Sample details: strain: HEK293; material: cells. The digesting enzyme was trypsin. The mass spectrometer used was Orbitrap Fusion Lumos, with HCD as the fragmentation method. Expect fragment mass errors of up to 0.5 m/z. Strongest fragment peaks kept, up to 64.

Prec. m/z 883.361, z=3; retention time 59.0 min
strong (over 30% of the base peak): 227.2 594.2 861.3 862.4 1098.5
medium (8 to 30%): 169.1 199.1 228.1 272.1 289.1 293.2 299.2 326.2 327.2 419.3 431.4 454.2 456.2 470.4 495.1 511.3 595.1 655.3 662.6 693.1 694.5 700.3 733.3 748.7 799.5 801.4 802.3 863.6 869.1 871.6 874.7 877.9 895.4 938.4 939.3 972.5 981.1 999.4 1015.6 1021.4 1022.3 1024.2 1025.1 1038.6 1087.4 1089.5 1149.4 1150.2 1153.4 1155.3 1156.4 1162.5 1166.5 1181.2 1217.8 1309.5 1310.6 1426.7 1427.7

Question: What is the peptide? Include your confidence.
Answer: YYEYEFMELAC[Carbamidomethyl]QC[Carbamidomethyl]PAVVC[Carbamidomethyl]C[Carbamidomethyl]R
Posterior probability: 99%

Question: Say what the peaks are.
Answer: 861.3: y(7); 862.4: y(7)+i; 594.2: y(4); 495.1: y(3); 1021.4: y(8); 299.2: a(2); 327.2: b(2); 1022.3: y(8)+i; 456.2: b(3); 1015.6: y(16)(2+); 1149.4: y(9); 655.3: y(10)(2+); 895.4: b(6); 595.1: y(4)+i; 511.3: y(8)(2+); 1310.6: y(10)+i; 1155.3: b(8); 1309.5: y(10)

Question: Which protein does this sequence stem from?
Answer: Probable phospholipid-transporting ATPase IIA (ATP9A, O75110, Homo sapiens), residues 740 to 759.

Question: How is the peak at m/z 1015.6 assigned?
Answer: Identity of m/z 1015.6: y(16)(2+) - the last 16 residues (EFMELACQCPAVVCCR), charge 2+.